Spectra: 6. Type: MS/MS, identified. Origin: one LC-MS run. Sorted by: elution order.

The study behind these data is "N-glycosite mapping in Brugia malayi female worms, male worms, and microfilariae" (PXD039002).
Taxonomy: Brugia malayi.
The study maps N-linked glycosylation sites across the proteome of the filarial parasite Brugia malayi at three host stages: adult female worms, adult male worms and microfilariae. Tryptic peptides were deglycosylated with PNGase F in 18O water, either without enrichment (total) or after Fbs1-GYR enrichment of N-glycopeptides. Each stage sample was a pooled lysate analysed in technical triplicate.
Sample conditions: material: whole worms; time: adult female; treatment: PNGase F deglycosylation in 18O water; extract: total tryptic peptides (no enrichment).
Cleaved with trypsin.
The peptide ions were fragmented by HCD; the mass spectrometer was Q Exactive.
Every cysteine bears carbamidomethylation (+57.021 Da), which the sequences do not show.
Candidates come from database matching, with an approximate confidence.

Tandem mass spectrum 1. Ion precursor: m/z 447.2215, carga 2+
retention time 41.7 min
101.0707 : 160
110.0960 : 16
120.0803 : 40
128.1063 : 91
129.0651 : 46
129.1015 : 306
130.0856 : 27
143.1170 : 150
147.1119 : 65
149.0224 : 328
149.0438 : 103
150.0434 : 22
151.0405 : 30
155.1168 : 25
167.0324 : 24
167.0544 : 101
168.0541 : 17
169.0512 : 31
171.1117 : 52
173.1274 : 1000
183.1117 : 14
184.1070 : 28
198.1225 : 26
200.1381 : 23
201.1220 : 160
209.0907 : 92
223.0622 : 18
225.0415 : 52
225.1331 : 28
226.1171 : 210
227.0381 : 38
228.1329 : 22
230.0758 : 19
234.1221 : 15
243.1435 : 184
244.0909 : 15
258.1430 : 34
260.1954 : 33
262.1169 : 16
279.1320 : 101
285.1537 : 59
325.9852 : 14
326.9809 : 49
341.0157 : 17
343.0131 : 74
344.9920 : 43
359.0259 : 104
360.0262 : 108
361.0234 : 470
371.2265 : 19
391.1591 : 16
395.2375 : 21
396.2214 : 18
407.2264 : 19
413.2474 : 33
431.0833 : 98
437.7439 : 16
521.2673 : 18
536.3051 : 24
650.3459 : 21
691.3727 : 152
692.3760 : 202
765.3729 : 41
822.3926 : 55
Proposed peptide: AGDNFEIK, fairly high, 90%
Protein's organism: Brugia malayi
Peak identities:
a2 101.0707
immonium F 120.0803
b2 129.0651
y1-H2O 129.1015
y1-NH3 130.0856
y1 147.1119
b3 244.0909
y2 260.1954
y3-H2O 371.2265
y4 536.3051
y5 650.3459
y6 765.3729
y7 822.3926

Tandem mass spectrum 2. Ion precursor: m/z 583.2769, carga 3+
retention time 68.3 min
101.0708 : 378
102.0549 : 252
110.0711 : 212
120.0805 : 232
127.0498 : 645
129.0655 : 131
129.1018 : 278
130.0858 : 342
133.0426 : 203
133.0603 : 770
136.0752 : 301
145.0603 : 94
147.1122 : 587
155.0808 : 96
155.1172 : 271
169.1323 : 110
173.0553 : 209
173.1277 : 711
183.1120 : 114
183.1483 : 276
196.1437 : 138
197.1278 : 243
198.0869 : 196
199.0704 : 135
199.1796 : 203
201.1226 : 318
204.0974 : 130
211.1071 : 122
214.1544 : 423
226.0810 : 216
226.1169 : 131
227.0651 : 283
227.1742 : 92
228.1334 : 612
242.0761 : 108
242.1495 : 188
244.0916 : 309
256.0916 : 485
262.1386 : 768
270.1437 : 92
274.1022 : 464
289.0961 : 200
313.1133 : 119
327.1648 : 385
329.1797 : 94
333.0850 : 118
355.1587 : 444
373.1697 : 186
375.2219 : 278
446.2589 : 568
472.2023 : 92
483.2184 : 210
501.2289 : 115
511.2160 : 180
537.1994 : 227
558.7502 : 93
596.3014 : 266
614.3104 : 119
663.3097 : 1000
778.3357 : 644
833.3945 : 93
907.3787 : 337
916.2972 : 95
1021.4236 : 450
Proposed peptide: GDTVQILNEDGCALDK, high, 99%
Protein's organism: Brugia malayi
Peak identities:
immonium Q 101.0708
immonium E 102.0549
y1-H2O 129.1018
y1-NH3 130.0858
immonium C(cam) 133.0426
a2 145.0603
y1 147.1122
b2 173.0553
TV-CO internal 173.1277
TV-H2O internal 183.1120
IL-CO internal 199.1796
TV internal 201.1226
QI-CO internal 214.1544
NE-H2O internal 226.0810
IL internal 227.1742
VQ internal 228.1334
QI internal 242.1495
NE internal 244.0916
b3-H2O 256.0916
y2 262.1386
b3 274.1022
GCA internal 289.0961
TVQ internal 329.1797
DGC internal 333.0850
b4-H2O 355.1587
b4 373.1697
y3 375.2219
y4 446.2589
LNED internal 472.2023
b5-H2O 483.2184
b5 501.2289
y9++ 511.2160
y10-H2O++ 558.7502
b6-H2O 596.3014
b6 614.3104
y6 663.3097
y7 778.3357
y8 907.3787
y9 1021.4236

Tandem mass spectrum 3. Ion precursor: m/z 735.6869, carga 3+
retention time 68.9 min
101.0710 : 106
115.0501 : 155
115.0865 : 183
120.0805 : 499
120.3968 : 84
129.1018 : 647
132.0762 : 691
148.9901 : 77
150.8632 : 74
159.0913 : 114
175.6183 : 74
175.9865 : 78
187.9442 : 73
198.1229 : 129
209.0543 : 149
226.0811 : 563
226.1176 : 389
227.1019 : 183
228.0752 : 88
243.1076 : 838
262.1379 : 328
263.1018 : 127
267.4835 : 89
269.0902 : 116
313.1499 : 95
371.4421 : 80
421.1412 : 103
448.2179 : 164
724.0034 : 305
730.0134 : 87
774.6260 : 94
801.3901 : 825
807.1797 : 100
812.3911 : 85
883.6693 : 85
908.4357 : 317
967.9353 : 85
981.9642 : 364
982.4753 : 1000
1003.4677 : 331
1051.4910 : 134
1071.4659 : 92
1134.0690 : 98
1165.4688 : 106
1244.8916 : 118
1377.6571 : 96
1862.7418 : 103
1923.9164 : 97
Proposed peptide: NQFDVPQSASKPEITDWDK, fairly high, 90%
Protein's organism: Brugia malayi
Peak identities:
immonium Q 101.0710
immonium F 120.0805
y1-H2O 129.1018
immonium W 159.0913
PQ-CO internal 198.1229
b2-NH3 226.0811
PQ internal 226.1176
PE internal 227.1019
b2 243.1076
y2 262.1379
FD internal 263.1018
PQS internal 313.1499
y3 448.2179
prec-NH3+++ 730.0134
y14++ 801.3901
y16++ 908.4357
y17++ 981.9642
y8 1003.4677

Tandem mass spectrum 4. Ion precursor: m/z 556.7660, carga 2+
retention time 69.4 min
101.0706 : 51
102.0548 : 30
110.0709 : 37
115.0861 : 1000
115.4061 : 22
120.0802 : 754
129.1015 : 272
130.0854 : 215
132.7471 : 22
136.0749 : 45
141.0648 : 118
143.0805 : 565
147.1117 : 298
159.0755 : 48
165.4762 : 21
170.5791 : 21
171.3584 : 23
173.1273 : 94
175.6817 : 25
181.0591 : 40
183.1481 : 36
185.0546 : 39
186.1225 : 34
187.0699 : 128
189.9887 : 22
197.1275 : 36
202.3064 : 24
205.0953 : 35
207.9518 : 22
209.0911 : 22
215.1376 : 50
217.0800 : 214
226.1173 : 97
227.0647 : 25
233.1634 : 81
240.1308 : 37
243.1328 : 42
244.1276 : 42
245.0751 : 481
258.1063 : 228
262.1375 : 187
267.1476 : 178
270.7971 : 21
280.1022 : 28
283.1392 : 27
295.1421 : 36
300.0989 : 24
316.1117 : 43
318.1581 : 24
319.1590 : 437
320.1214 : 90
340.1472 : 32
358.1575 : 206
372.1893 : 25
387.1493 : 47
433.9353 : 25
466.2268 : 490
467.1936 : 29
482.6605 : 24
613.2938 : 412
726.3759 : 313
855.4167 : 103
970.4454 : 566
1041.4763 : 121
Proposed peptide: AADELFFGDK, high, 99%
Protein's organism: Brugia malayi
Peak identities:
immonium E 102.0548
a2 115.0861
immonium F 120.0802
y1-H2O 129.1015
y1-NH3 130.0854
b2 143.0805
y1 147.1117
AD-CO internal 159.0755
AD internal 187.0699
FG internal 205.0953
EL-CO internal 215.1376
DE-CO internal 217.0800
DE-H2O internal 227.0647
EL internal 243.1328
y2-H2O 244.1276
DE internal 245.0751
b3 258.1063
y2 262.1375
FF-CO internal 267.1476
FF internal 295.1421
ADE internal 316.1117
y3 319.1590
FGD internal 320.1214
DEL-H2O internal 340.1472
DEL internal 358.1575
b4 387.1493
y4 466.2268
y5 613.2938
y6 726.3759
y7 855.4167
y8 970.4454
y9 1041.4763

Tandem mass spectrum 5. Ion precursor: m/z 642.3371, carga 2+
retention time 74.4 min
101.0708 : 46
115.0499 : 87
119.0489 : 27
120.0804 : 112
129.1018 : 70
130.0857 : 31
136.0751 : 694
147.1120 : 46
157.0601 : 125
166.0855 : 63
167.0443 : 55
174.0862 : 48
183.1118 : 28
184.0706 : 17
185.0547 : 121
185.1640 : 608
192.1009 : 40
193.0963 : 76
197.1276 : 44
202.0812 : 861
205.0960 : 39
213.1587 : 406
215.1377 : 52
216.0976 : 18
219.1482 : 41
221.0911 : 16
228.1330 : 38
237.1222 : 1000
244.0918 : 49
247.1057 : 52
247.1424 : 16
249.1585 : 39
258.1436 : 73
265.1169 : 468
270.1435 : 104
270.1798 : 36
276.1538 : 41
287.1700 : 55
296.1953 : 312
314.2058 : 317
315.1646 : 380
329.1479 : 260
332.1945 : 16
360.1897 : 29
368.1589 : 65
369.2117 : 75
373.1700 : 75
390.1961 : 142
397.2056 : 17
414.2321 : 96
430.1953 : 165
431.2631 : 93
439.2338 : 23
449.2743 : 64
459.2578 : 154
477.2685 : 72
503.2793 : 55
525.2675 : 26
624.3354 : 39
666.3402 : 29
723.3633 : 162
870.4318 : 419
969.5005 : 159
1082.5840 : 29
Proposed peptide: SNLVFGYINEK, high, 99%
Protein's organism: Brugia malayi
Peak identities:
immonium F 120.0804
y1-H2O 129.1018
y1-NH3 130.0857
immonium Y 136.0751
y1 147.1120
a2 174.0862
b2-H2O 184.0706
b2-NH3 185.0547
LV-CO internal 185.1640
GY-CO internal 193.0963
b2 202.0812
FG internal 205.0960
LV internal 213.1587
NE-CO internal 216.0976
VF-CO internal 219.1482
GY internal 221.0911
NL internal 228.1330
NE internal 244.0918
VF internal 247.1424
y2-H2O 258.1436
y2 276.1538
a3 287.1700
b3 315.1646
FGY internal 368.1589
y3-NH3 373.1700
y3 390.1961
b4-NH3 397.2056
b4 414.2321
y4 503.2793
y5 666.3402
y6 723.3633
y7 870.4318
y8 969.5005
y9 1082.5840

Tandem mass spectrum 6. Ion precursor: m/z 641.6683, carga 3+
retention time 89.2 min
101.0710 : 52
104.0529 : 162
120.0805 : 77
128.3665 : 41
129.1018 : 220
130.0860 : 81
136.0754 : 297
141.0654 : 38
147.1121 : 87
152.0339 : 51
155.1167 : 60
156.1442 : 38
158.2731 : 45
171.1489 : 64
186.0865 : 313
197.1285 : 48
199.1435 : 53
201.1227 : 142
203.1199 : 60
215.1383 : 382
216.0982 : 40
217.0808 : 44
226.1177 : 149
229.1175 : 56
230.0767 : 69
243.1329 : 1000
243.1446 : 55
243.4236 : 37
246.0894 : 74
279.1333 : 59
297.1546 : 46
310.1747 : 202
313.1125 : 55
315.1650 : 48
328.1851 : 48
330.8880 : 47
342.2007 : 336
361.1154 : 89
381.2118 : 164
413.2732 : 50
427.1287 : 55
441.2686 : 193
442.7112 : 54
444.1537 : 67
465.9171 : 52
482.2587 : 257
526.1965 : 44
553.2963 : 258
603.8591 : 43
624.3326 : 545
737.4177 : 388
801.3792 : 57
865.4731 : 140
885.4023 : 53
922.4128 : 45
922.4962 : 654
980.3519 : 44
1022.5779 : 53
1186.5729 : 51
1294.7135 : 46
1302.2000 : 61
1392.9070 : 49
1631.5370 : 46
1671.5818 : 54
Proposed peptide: IEVVMNDTVGQLAATAYK, high, 99%
Peak identities:
immonium Q 101.0710
immonium M 104.0529
y1-H2O 129.1018
y1-NH3 130.0860
immonium Y 136.0754
y1 147.1121
VV-CO internal 171.1489
GQ internal 186.0865
VV internal 199.1435
TV internal 201.1227
a2 215.1383
DT internal 217.0808
EV internal 229.1175
ND internal 230.0767
b2 243.1329
MN internal 246.0894
y2 310.1747
AATA internal 315.1650
EVV internal 328.1851
b3 342.2007
MND internal 361.1154
y3 381.2118
a4 413.2732
b4 441.2686
y4 482.2587
y5 553.2963
y6 624.3326
y7 737.4177
b7 801.3792
y8 865.4731
b8-NH3 885.4023
y9 922.4962
b11 1186.5729